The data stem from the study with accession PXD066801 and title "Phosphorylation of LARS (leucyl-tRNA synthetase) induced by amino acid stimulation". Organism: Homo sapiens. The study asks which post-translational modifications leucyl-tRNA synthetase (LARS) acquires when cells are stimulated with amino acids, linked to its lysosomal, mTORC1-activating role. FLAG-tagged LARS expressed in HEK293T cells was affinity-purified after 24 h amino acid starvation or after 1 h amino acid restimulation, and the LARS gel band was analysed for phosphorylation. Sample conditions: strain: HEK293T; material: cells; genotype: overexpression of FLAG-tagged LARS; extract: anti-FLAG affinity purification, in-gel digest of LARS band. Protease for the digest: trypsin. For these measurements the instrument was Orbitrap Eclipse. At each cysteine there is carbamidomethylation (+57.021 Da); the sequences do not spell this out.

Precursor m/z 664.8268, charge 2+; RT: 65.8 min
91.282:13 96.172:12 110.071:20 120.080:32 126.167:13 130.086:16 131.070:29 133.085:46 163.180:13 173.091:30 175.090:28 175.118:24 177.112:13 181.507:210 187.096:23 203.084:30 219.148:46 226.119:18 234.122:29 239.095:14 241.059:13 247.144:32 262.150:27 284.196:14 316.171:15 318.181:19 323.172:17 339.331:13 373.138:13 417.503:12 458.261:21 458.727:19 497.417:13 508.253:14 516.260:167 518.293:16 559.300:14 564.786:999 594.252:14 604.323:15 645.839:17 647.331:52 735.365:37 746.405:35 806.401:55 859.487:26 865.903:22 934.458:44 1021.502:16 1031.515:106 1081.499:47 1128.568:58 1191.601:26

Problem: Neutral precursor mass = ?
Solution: 1327.639 Da. Working: subtract the proton mass 1.00728 from the m/z, then multiply by 2.

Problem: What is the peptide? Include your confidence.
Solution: AEPPQAMNALMR (0.99)

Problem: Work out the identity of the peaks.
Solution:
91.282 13 n/a
96.172 12 n/a
110.071 20 n/a
120.080 32 n/a
126.167 13 n/a
130.086 16 n/a
131.070 29 n/a
133.085 46 n/a
163.180 13 n/a
173.091 30 a2+
175.090 28 int. AM-CO
175.118 24 y1+
177.112 13 n/a
181.507 210 n/a
187.096 23 n/a
203.084 30 int. AM
219.148 46 n/a
226.119 18 int. PQ
234.122 29 n/a
239.095 14 n/a
241.059 13 n/a
247.144 32 n/a
262.150 27 n/a
284.196 14 n/a
316.171 15 int. ALM
318.181 19 n/a
323.172 17 int. PPQ
339.331 13 n/a
373.138 13 n/a
417.503 12 n/a
458.261 21 n/a
458.727 19 n/a
497.417 13 n/a
508.253 14 n/a
516.260 167 y9++
518.293 16 n/a
559.300 14 n/a
564.786 999 y10++
594.252 14 n/a
604.323 15 y5+
645.839 17 n/a
647.331 52 n/a
735.365 37 y6+
746.405 35 n/a
806.401 55 y7+
859.487 26 n/a
865.903 22 n/a
934.458 44 y8+
1021.502 16 n/a
1031.515 106 y9+
1081.499 47 n/a
1128.568 58 y10+
1191.601 26 n/a

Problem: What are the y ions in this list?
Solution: y1, y5, y6, y7, y8, y9 and y10.